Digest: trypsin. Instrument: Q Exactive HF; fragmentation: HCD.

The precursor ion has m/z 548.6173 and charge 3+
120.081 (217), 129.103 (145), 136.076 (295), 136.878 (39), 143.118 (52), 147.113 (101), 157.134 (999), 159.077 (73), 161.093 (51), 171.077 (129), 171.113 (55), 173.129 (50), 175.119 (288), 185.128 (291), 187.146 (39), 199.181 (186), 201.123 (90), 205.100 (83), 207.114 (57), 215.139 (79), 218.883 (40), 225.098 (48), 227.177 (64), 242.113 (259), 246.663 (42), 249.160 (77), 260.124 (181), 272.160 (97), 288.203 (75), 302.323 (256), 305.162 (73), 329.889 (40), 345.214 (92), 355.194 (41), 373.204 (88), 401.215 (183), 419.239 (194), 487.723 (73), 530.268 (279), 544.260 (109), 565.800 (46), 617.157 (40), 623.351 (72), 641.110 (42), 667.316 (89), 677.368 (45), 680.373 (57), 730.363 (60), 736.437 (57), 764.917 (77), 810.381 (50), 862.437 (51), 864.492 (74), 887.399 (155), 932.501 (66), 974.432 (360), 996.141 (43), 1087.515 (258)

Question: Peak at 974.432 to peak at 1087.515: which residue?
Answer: For a gap of 113.083, the match is leucine or isoleucine (L/I), with residue mass 113.084.

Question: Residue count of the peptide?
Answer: 15 amino acid residues.

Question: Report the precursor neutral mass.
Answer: From (m/z − 1.00728) × 3 we get 1642.830 Da.

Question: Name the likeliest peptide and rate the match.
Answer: AITSAILSGYHEPER
Match confidence: 0.99

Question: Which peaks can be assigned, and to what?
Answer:
mz,ion
175.119,y1
401.215,y3
667.316,y5
887.399,y7
974.432,y8
487.723,y8++
1087.515,y9
544.260,y9++
730.363,y13++
185.128,b2
373.204,b4
355.194,b4-H2O
157.134,a2
345.214,a4
159.077,internal-SA
173.129,internal-LS-CO
187.146,internal-IT-CO
199.181,internal-IL-CO
201.123,internal-LS
215.139,internal-IT
227.177,internal-IL
242.113,internal-TSA-H2O
260.124,internal-TSA
272.160,internal-SAI
136.076,Imm-Y

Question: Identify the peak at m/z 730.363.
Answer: That peak, m/z 730.363, is y13++: the last 13 residues (TSAILSGYHEPER), charge 2+.

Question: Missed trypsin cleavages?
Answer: No site was missed.